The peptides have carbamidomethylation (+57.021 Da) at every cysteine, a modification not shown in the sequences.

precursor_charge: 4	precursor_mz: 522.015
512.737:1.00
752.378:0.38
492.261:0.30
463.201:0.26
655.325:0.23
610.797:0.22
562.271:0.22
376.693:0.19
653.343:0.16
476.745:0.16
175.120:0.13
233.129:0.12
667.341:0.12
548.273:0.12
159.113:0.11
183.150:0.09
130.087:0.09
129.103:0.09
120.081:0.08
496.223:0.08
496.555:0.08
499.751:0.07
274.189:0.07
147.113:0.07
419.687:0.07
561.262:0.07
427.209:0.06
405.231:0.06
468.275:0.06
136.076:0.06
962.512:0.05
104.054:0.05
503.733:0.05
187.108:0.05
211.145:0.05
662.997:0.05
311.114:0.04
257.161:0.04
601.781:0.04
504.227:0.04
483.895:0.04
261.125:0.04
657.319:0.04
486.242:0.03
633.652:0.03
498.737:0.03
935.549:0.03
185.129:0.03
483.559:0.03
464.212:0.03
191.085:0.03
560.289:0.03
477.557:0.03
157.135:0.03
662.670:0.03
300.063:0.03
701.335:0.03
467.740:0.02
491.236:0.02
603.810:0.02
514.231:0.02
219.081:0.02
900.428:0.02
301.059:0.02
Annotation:
y1 +R	175.12
y2 +V	274.19
y3 +M	405.23
y4 +S	492.26
y5 +Y	655.33
y6 +P	752.38
y6^2	376.69
y8 +PL	962.51
y11^2 +VD[Cation:Ca]V	657.32
b2 +VS	187.11
y2-NH3	257.16
a2	159.11
M immonium	104.05
Y immonium	136.08
First choice: VSVTQAVSVDVPLPYSMVR with a calcium ion in place of two protons (+37.947 Da) (unlocalised)
Certainty: strong
Close rivals: none close
Neutral mass: 2084.031 Da

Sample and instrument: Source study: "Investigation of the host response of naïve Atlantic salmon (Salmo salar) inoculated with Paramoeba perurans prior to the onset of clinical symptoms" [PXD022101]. The analysed material came from Salmo salar. Sample details: material: blood serum. Enzymatic digestion was performed using trypsin. Precursors were fragmented using HCD; instrument: Q Exactive.